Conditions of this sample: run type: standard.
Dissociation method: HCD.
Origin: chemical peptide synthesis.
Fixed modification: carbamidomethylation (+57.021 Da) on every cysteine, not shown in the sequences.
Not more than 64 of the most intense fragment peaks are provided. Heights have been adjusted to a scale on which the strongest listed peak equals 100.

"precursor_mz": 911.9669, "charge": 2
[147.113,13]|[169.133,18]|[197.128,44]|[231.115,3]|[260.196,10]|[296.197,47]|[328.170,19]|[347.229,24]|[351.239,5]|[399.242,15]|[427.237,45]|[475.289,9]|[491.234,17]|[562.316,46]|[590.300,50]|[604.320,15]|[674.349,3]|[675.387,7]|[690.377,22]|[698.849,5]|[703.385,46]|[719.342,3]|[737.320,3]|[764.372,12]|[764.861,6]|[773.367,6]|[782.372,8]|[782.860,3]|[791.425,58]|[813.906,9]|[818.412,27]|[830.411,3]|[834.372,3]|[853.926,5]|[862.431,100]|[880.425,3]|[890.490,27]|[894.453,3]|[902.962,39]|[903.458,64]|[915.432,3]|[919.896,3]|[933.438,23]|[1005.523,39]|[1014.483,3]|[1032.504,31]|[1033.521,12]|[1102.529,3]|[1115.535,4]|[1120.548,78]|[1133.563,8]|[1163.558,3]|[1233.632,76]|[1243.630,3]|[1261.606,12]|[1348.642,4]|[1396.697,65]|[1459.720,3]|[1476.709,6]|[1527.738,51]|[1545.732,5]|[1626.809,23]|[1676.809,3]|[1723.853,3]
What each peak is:
- 147.113: y1
- 169.133: a2
- 197.128: b2
- 231.115: internal VM
- 260.196: y2
- 296.197: b3
- 328.170: internal PVM
- 347.229: y3
- 399.242: a4
- 427.237: b4
- 475.289: y4
- 491.234: internal PVMY
- 562.316: y5
- 590.300: b5
- 604.320: internal PVMYL
- 675.387: a6
- 690.377: y6
- 698.849: y12(2+)
- 703.385: b6
- 719.342: internal PVMYLD
- 764.372: y13(2+)
- 791.425: y7
- 813.906: y14(2+)
- 818.412: b7
- 853.926: y15-NH3(2+)
- 862.431: y15(2+)
- 890.490: y8
- 902.962: precursor-H2O(2+)
- 903.458: precursor-NH3(2+)
- 915.432: b8-H2O
- 933.438: b8
- 1005.523: y9
- 1032.504: b9
- 1102.529: y10-H2O
- 1115.535: b10-H2O
- 1120.548: y10
- 1133.563: b10
- 1233.632: y11
- 1261.606: b11
- 1348.642: b12
- 1396.697: y12
- 1476.709: b13
- 1527.738: y13
- 1545.732: b14-H2O
- 1626.809: y14
- 1676.809: b15
- 1723.853: y15
Interpretation: VPVMYLDDVTQSQSLK
Match probability: 0.99
Modified residues: none
Formula: C80H131N19O27S
Mass error: +0.5 ppm
Bonds covered: 15 of 15